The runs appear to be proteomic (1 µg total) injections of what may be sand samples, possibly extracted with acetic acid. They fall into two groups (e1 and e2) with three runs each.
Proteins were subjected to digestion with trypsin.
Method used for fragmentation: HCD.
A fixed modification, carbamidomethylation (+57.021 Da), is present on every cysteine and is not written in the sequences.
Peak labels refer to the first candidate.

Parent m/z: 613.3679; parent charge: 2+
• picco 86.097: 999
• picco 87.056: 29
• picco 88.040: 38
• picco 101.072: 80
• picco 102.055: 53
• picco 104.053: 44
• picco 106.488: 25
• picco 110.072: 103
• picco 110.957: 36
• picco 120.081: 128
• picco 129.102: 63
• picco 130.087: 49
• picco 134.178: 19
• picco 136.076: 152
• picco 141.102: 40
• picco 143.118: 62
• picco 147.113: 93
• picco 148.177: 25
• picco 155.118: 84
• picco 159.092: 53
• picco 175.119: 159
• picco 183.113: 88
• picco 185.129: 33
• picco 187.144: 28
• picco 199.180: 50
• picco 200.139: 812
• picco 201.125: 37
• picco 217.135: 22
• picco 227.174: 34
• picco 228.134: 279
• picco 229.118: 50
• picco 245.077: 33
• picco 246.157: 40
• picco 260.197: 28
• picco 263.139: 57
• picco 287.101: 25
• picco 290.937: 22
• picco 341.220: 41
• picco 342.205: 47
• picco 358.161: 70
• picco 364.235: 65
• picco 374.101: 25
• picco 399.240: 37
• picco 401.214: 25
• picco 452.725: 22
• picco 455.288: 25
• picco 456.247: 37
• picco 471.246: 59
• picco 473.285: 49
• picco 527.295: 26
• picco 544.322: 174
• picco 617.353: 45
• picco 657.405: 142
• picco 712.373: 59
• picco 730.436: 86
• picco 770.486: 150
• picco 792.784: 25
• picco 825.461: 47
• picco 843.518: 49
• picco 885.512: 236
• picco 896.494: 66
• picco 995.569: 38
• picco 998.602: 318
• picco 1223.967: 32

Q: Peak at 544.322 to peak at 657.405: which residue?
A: They sit 113.083 apart, and that matches leucine or isoleucine (L/I) (residue mass 113.084).

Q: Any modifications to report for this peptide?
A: No modifications to list.

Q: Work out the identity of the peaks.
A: 86.10 = immonium L/I | 200.14 = a2 | 998.60 = y9 | 228.13 = b2 | 885.51 = y8 | 544.32 = y5 | 175.12 = y1 | 770.49 = y7 | 657.41 = y6 | 229.12 = internal LD | 199.18 = internal IL-CO | 473.29 = y4 | 342.21 = internal ILD | 341.22 = b3 | 246.16 = y2 | 88.04 = immonium D | 201.13 = internal LD-CO | 456.25 = b4 | 227.17 = internal IL | 185.13 = internal LA | 87.06 = a1 | 527.30 = y5-NH3 | 455.29 = internal ILDL

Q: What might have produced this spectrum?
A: NILDLLANIAR
Certainty: very strong
Next best: n/a

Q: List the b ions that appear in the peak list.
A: b2, b3 and b4.

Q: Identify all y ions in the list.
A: y1, y2, y4, y5, y6, y7, y8 and y9.

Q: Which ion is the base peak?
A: m/z 86.097 is identified as immonium L/I, representing the immonium ion of leucine or isoleucine.

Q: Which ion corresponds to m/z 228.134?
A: It is b2 at m/z 228.134: the first 2 residues (NI), charge 1+.